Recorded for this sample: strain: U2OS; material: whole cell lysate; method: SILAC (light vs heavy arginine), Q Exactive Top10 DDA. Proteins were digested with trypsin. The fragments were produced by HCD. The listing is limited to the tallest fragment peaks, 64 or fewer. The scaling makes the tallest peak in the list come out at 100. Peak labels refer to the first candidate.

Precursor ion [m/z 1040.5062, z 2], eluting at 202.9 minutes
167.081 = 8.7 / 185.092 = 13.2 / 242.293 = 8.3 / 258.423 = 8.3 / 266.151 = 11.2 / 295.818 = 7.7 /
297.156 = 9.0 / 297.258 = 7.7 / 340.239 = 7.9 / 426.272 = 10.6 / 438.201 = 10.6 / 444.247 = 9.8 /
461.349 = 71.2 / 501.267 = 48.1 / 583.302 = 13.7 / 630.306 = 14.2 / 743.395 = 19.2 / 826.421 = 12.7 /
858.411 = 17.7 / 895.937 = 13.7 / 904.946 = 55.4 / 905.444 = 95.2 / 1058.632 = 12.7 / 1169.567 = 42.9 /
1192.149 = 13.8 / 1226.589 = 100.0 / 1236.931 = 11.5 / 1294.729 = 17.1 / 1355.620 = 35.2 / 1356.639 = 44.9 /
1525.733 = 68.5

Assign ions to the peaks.
167.08 is int PS-18 | 185.09 is int PS | 438.20 is b5-18 | 444.25 is y4 | 501.27 is y5 | 630.31 is y6 | 743.40 is y7 | 858.41 is y8 | 895.94 is y18-18^2 | 904.95 is y18^2 | 905.44 is y18^2 13C | 1169.57 is y11 | 1226.59 is y12 | 1355.62 is y13 | 1525.73 is y15

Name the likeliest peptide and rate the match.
{"GDVPSVGLEGPDVDLQ[Deamidated]GPEAK": "99%"}